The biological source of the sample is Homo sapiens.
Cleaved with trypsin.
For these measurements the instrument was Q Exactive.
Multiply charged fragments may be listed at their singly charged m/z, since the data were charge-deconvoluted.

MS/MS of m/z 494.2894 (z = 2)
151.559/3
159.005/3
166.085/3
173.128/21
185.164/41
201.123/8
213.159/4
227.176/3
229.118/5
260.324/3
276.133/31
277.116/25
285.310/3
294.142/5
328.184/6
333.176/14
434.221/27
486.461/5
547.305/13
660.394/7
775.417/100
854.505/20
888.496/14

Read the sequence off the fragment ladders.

Precursor at m/z 494.2894 and 2+, hence neutral mass 986.564 Da.

y-ion series, C-terminus onward, starting at 19.018 (water plus a proton):
y? 333.176: +314.158 = a gap, perhaps K + W
y? 434.221: +101.045 = T
y? 547.305: +113.084 = L/I
y? 660.394: +113.089 = L/I
y? 775.417: +115.023 = D
y? 888.496: +113.079 = L/I
Gap between the last y ion and the whole peptide (MH+): 99.08 = V

b series, N-terminal residue first, counted from a proton (1.007):
b2 213.159: +212.152 = a gap, perhaps L/I + V
b3 328.184: +115.025 = D

Putting the steps together: VLDLLT[gap 314.158]. This is not a full sequence. I and L are not distinguished.

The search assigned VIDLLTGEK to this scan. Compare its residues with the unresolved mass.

GEK weighs 314.159, for the gap of 314.158.
Its calculated mass is 986.565 Da, and the precursor gives 986.564.

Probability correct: 0.99
Marked peaks: a2 (185.16), internal-ID-CO (201.12), b2 (213.16), internal-LL (227.18), internal-ID (229.12), b3 (328.18), y3 (333.18), y4 (434.22), y5 (547.31), y6 (660.39), y7 (775.42), y8 (888.50)